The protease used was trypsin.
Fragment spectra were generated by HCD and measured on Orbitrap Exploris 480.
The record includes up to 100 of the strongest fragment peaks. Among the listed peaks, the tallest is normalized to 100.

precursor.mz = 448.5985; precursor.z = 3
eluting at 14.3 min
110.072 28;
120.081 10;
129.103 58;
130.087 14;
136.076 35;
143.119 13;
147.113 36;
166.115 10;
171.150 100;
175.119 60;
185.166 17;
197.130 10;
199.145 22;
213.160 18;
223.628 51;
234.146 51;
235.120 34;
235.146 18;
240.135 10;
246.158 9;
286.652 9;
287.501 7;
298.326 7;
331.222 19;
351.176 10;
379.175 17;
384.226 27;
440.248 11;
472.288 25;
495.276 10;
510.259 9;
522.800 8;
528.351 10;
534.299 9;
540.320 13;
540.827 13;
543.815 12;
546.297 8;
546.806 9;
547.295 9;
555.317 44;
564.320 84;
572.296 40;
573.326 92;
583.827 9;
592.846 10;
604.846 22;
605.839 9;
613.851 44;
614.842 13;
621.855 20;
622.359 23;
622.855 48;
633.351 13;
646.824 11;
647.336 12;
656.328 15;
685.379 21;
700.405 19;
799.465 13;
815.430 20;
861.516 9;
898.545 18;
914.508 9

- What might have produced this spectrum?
  VVTTIRIDDRR
Probability: 0.98
Also possible: none in contention

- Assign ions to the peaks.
  y(2)^2: 166.115
a(2): 171.150
y(1): 175.119
b(2): 199.145
y(3)^2: 223.628
y(2): 331.222
int TTIR: 472.288
y(8)^2: 522.800
y(9)-18^2: 564.320
y(9)^2: 573.326
y(10)-18^2: 613.851
y(10)^2: 622.855
b(8): 898.545

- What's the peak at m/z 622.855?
  The signal at m/z 622.855 is annotated y(10)^2: the last 10 residues (VTTIRIDDRR), charge 2+.

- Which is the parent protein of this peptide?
  Uncharacterized protein, MTH1187 family (SAMN02745219_00095, A0A1M6ACI9, Desulfofundulus thermosubterraneus), residues 72 to 82.

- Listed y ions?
  y1, y2, y3, y8, y9 and y10.

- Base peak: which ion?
  That peak, m/z 171.150, is a(2): the first 2 residues (VV), charge 1+, minus CO.